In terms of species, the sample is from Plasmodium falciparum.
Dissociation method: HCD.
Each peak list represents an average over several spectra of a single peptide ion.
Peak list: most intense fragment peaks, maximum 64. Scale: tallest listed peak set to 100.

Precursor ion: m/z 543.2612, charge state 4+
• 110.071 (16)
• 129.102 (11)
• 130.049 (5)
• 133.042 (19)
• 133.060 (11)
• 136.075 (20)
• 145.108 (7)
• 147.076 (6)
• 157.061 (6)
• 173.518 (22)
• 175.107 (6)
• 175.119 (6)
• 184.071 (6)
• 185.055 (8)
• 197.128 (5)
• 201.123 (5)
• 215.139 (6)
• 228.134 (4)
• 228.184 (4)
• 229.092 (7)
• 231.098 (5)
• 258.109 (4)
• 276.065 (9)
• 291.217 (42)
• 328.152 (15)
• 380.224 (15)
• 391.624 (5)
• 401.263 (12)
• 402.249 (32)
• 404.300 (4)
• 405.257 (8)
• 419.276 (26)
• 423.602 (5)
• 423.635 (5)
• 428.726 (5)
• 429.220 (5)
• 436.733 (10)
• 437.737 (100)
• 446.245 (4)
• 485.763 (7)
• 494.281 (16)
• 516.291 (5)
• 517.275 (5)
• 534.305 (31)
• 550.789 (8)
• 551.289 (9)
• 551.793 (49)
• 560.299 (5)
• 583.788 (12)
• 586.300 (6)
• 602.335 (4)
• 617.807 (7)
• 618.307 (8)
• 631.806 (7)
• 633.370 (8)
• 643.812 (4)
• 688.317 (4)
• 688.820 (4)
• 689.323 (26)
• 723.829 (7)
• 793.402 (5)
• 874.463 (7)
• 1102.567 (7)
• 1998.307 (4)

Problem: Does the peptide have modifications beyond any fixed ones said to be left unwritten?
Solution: Yes, an iTRAQ 4-plex tag on the N-terminus, an iTRAQ 4-plex tag on K1, carbamidomethylation on C8, carbamidomethylation on C10 and an iTRAQ 4-plex tag on K14.

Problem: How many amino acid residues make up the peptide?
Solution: It has 14 residues.

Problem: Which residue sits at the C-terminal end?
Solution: It is lysine (K).

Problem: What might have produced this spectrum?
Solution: [iTRAQ4plex]-K[iTRAQ4plex]NNNDIDC[Carbamidomethyl]DC[Carbamidomethyl]VDQK[iTRAQ4plex] - confident

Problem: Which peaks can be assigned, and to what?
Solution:
133.042  imm C(cam)
145.108  cleaved tag
229.092  internal-NN
276.065  internal-DC[Carbamidomethyl]
291.217  y1
380.224  b4^2
401.263  y2-H2O
402.249  y2-NH3
419.276  y2
428.726  b5-H2O^2
429.220  b5-NH3^2
437.737  b5^2
485.763  b6-NH3^2
494.281  b6^2
516.291  y3-H2O
517.275  y3-NH3
534.305  y3
551.793  b7^2
631.806  b8^2
633.370  y4
689.323  b9^2
793.402  y5
874.463  b5
1102.567  b7

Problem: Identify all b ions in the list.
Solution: b4, b5, b6, b7, b8 and b9.

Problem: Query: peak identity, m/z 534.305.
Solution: The ion observed at m/z 534.305 is y3. It represents the last 3 residues (DQK), charge 1+.

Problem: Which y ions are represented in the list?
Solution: y1, y2, y3, y4 and y5.